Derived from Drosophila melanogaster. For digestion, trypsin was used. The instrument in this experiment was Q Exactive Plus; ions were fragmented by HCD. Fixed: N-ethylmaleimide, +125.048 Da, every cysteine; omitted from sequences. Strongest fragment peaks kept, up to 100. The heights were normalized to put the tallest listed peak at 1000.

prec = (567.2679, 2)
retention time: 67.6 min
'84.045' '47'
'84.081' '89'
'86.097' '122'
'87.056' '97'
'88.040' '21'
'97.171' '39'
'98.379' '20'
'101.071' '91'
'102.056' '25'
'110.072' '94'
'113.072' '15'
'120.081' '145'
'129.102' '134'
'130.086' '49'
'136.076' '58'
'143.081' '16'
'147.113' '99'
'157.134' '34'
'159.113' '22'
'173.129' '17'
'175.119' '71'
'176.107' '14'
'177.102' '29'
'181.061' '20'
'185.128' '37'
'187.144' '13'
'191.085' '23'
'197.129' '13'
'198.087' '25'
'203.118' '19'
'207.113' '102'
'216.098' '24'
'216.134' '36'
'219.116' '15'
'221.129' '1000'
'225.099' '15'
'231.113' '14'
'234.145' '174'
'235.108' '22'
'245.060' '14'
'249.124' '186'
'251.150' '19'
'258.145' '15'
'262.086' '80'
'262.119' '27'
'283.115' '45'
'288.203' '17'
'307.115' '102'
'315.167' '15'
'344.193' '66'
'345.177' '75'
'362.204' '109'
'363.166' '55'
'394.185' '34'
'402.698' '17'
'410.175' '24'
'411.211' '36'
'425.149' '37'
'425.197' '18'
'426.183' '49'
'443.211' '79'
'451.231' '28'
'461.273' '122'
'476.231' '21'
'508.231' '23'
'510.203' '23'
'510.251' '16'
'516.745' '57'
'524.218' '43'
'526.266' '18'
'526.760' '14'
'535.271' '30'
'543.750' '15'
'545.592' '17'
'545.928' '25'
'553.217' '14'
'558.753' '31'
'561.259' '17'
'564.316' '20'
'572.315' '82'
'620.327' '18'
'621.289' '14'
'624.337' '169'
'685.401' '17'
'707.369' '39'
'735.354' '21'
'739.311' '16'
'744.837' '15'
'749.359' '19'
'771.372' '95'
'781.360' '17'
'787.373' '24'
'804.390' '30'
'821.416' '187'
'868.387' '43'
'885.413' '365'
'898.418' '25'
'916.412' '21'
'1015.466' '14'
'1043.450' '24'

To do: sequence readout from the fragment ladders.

Precursor record: m/z 567.2679 | charge 2+ | neutral mass 1132.521 Da.

Stepping through the y ions from the C-terminus, beginning from water plus a proton (19.018):
y1 147.113: +128.095 = K
y2 234.145: +87.032 = S
y3 362.204: +128.059 = Q
y4 461.273: +99.069 = V
y5 624.337: +163.064 = Y
y6 771.372: +147.035 = M(+15.99)
y7 885.413: +114.041 = N
Interval from the last y ion to the full peptide (MH+): 248.12 = a gap (could be F + T, in either order)

b ions read from the N-terminal end; the starting point is a proton (1.007):
b2 249.124: +248.117 = a gap (could be F + T, in either order)
b3 363.166: +114.042 = N
b4 510.203: +147.037 = M(+15.99)

Together the steps give {248.117}NM[+15.9949]YVQSK, with each open stretch written as its mass.

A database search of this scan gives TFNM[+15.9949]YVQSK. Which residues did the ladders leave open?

248.117 = TF (calculated 248.116)
The whole peptide comes to 1132.522 Da, against 1132.521 measured.

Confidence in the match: firm, 99%
Fragment ions: y1 (147.11) | y2 (234.15) | y3 (362.20) | y4 (461.27) | y5 (624.34) | y6 (771.37) | y7 (885.41) | y7^2+ (443.21) | y8^2+ (516.75) | b2 (249.12) | b3 (363.17) | b4 (510.20) | y1-18 (129.10) | y1-17 (130.09) | y2-18 (216.13) | y3-18 (344.19) | y3-17 (345.18) | y6-64 (707.37) | y7-64 (821.42) | y7-17 (868.39) | y7-64^2+ (411.21) | y8-17 (1015.47) | y8-17^2+ (508.23) | b2-18 (231.11) | a2 (221.13) | prec-64^2+ (535.27) | prec-17^2+ (558.75) | internal QS-18 (198.09) | internal QS (216.10) | internal NM[+15.9949] (262.09) | internal FN (262.12) | internal VQS (315.17) | internal M[+15.9949]YV (410.18) | internal NM[+15.9949]Y (425.15) | internal NM[+15.9949]YV (524.22) | imm. Q-17 (84.05) | imm. K-17 (84.08) | imm. N (87.06) | imm. Q (101.07) | imm. F (120.08) | imm. Y (136.08)